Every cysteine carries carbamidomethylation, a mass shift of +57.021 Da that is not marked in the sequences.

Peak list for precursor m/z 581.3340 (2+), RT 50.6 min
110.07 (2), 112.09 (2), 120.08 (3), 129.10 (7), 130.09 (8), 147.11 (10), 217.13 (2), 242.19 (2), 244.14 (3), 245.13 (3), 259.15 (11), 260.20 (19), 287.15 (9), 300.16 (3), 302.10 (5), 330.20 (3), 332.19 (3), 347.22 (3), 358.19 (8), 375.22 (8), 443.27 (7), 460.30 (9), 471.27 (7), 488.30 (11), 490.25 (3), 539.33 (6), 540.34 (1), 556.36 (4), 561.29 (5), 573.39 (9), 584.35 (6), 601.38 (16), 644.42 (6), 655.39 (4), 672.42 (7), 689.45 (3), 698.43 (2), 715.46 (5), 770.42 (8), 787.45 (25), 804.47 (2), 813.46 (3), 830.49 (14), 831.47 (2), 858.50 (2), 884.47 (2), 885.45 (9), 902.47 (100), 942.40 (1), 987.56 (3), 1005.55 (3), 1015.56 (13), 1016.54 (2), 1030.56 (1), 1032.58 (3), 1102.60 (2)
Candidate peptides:
1) RFALLADDLK | almost certain, 99%
Modifications: none
Chemical formula: C53H88N14O15
Calculated mass: 1160.6554 Da
Assignments: [(147.11, "y(1)"), (260.20, "y(2)"), (490.25, "y(4)"), (561.29, "y(5)"), (858.50, "y(8)"), (1005.55, "y(9)"), (375.22, "b(3)"), (488.30, "b(4)"), (601.38, "b(5)"), (672.42, "b(6)"), (787.45, "b(7)"), (902.47, "b(8)"), (1015.56, "b(9)"), (129.10, "y(1)-18"), (130.09, "y(1)-17"), (242.19, "y(2)-18"), (987.56, "y(9)-18"), (287.15, "b(2)-17"), (358.19, "b(3)-17"), (471.27, "b(4)-17"), (584.35, "b(5)-17"), (655.39, "b(6)-17"), (770.42, "b(7)-17"), (884.47, "b(8)-18"), (885.45, "b(8)-17"), (347.22, "a(3)"), (460.30, "a(4)"), (573.39, "a(5)"), (644.42, "a(6)"), (300.16, "int LAD"), (120.08, "Imm-F")]

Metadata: The study asks how after-ripening, which reduces grain dormancy, changes phosphosignaling in barley embryos during water imbibition. Freshly harvested and after-ripened half-grains were imbibed for 0, 1, 3 and 10 h, and the phosphoproteomes of the dissected embryos were compared. Sample details: organism: Hordeum vulgare; strain: Golden Promise; material: embryo; extract: phosphopeptide enrichment (HAMMOC, titania). Proteolysis: trypsin. Instrument | TripleTOF 5600.